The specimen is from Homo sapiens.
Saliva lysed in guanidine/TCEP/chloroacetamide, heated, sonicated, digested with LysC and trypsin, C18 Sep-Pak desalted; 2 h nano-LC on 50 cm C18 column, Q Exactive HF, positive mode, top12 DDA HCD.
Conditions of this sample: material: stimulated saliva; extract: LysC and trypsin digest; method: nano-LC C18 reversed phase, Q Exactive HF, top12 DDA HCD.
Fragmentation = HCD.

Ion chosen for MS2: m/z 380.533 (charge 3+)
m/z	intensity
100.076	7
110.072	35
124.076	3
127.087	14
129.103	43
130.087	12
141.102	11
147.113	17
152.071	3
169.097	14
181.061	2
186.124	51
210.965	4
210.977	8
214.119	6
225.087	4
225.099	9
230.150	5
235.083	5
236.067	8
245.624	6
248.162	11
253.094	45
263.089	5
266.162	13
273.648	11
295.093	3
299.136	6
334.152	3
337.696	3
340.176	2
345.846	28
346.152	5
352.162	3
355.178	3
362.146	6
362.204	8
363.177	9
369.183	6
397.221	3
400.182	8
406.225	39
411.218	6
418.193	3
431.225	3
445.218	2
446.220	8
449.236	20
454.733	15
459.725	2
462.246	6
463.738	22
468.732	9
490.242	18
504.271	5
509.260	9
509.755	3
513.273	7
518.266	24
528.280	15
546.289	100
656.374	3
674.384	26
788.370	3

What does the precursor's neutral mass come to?
The m/z less the proton mass (1.00728), all multiplied by 3, is 1138.577 Da.

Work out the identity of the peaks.
110.072 is immonium H, 129.103 is y1-18, 130.087 is y1-17, 147.113 is y1, 186.124 is a2, 214.119 is b2, 225.099 is internal N(+0.98)H-28, 230.150 is y2-18, 248.162 is y2, 253.094 is internal N(+0.98)H, 266.162 is internal HK, 273.648 is y5^2, 299.136 is internal PSN, 337.696 is y6^2, 352.162 is internal VN(+0.98)H, 362.204 is y3, 397.221 is y7-18^2, 400.182 is internal PSNT, 406.225 is y7^2, 431.225 is y4-18, 449.236 is y4, 454.733 is y8-18^2, 463.738 is y8^2, 504.271 is y9-18^2, 513.273 is y9^2, 528.280 is y5-18, 546.289 is y5, 656.374 is y6-18, 674.384 is y6

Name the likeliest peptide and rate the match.
1) NVN(+0.98)HKPSNTK	confident, 99%

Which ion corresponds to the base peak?
The peak at m/z 546.289 is assigned to y5, which represents the last 5 residues (PSNTK), charge 1+.

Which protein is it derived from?
Immunoglobulin gamma-1 heavy chain (P0DOX5), residues 203 to 212 (other genes whose proteins hold it: 2).

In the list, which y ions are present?
y1, y2, y3, y4, y5, y6, y7, y8 and y9.

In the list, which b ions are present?
b2.